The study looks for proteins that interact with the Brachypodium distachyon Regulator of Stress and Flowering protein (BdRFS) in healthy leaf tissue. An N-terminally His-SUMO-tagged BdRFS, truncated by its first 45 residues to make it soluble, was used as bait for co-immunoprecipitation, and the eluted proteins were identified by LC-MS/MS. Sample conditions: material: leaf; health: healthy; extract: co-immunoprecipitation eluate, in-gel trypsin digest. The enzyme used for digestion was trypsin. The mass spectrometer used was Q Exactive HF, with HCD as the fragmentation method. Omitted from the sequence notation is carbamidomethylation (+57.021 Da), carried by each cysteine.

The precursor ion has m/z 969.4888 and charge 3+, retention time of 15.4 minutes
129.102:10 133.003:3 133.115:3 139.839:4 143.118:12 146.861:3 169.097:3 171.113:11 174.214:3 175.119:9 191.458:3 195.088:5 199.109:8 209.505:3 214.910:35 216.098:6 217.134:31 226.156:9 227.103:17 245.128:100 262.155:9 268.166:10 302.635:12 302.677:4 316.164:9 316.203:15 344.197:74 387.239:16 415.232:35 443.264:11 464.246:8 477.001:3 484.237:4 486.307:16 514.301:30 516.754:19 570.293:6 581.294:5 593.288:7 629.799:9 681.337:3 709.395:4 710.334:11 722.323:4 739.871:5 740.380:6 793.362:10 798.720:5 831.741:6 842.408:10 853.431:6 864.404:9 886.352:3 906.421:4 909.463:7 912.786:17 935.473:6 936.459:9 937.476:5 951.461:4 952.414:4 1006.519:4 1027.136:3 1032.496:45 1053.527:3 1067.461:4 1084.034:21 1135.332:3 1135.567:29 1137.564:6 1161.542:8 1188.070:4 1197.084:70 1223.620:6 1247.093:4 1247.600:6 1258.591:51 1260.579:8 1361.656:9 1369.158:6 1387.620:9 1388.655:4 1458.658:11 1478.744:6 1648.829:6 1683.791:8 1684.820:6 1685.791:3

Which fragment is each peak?
175.119: y1, 262.155: y2, 464.246: y4, 593.288: y5, 722.323: y6, 793.362: y7, 864.404: y8, 1032.496: y10, 516.754: y10(2+), 1161.542: y11, 1258.591: y12, 629.799: y12(2+), 1387.620: y13, 1458.658: y14, 1683.791: y16, 842.408: y16(2+), 1084.034: y20(2+), 1197.084: y22(2+), 912.786: y25(3+), 936.459: y26(3+), 171.113: b2, 268.166: b3, 415.232: b4, 514.301: b5, 1223.620: b11, 1648.829: b15, 245.128: y2-17, 1188.070: y22-18(2+), 143.118: a2, 387.239: a4, 486.307: a5, 169.097: int AP, 199.109: int PE-28, 226.156: int PK, 227.103: int PE, 316.164: int APF, 344.197: int PFV, 484.237: int EPKE, 570.293: int PFVPE, 581.294: int PEPKE, 710.334: int PEPKEE

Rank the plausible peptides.
VAPFVPEPKEEPKAEPEPAAAEETTSR (prob. 0.99)